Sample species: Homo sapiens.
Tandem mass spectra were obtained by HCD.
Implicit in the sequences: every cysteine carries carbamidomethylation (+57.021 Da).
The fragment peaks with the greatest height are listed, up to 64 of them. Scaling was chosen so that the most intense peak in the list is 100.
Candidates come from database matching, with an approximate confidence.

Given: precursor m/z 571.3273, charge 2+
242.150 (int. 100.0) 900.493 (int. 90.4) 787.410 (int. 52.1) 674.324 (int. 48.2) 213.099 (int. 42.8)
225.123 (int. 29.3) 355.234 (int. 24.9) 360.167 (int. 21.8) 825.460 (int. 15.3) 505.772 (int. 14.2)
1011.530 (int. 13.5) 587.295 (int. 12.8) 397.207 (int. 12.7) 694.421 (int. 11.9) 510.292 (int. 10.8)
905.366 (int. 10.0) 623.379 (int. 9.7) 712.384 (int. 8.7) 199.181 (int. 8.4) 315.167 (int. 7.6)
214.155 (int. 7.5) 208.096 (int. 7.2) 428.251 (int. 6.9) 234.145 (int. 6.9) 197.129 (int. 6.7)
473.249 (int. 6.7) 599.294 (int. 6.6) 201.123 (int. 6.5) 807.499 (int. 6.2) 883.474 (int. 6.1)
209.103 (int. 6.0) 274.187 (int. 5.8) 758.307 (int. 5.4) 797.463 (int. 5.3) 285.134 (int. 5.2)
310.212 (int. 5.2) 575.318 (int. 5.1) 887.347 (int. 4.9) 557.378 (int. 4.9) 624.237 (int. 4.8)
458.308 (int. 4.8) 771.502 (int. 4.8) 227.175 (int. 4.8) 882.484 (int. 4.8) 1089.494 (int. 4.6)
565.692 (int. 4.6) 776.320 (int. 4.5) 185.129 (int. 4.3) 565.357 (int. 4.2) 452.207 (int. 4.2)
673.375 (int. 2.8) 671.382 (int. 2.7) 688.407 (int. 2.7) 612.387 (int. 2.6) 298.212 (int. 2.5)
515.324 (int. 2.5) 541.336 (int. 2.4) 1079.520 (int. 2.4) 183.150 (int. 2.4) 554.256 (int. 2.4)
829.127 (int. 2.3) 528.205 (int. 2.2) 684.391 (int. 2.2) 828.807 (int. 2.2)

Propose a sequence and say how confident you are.
LQLLSNLFHG
How sure: 99%
Other contenders: none close

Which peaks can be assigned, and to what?
internal LL-CO (199.18), internal LS (201.12), y_2 (213.10), a_2 (214.16), b_2-NH3 (225.12), internal LL (227.18), b_2 (242.15), internal FH (285.13), internal LSN (315.17), b_3 (355.23), y_3 (360.17), internal LLSN (428.25), y_4 (473.25), y_9-H2O^2+ (505.77), y_5 (587.30), y_6 (674.32), y_7 (787.41), y_8-H2O (882.48), y_8-NH3 (883.47), y_8 (900.49), y_9-NH3 (1011.53)

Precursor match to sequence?
A theoretical m/z of 571.3218 puts the error at +9.5 ppm.

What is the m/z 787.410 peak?
The peak at m/z 787.410 comes from y_7, that is, the last 7 residues (LSNLFHG), charge 1+.

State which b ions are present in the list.
b2 and b3.